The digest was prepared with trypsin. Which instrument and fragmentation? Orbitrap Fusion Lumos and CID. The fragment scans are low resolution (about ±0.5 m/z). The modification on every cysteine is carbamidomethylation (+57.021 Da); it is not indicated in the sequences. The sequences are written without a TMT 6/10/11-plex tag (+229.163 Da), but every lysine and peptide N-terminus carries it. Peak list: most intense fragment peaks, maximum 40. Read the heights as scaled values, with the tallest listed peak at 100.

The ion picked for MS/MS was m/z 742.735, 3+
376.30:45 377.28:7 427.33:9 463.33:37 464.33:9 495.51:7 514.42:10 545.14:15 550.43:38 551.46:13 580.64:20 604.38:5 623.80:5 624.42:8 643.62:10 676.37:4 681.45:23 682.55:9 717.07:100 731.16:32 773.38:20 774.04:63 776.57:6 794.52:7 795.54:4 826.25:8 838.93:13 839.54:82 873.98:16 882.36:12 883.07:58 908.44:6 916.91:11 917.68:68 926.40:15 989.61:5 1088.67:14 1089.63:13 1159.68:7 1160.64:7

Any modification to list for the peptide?
No.

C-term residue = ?
Lysine [K].

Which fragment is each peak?
376.30: y1+, 377.28: y1+ M+1, 463.33: y2+, 464.33: y2+ M+1, 495.51: b7++, 545.14: b8++, 550.43: y3+, 551.46: y3+ M+1, 580.64: b9++, 604.38: b3+, 623.80: b10++, 643.62: b11-H2O++, 681.45: y4+, 682.55: y4+ M+1, 717.07: b12++, 773.38: b13++, 776.57: y5-H2O+, 794.52: y5+, 795.54: y5+ M+1, 838.93: b14++, 882.36: b15++, 926.40: b16++, 989.61: b7+, 1088.67: b8+, 1159.68: b9+

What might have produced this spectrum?
CTLSANLVASGELMSSK
ID confidence: 99%
Could also be: none

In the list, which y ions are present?
y1, y2, y3, y4 and y5.

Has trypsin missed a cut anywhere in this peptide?
No site was missed.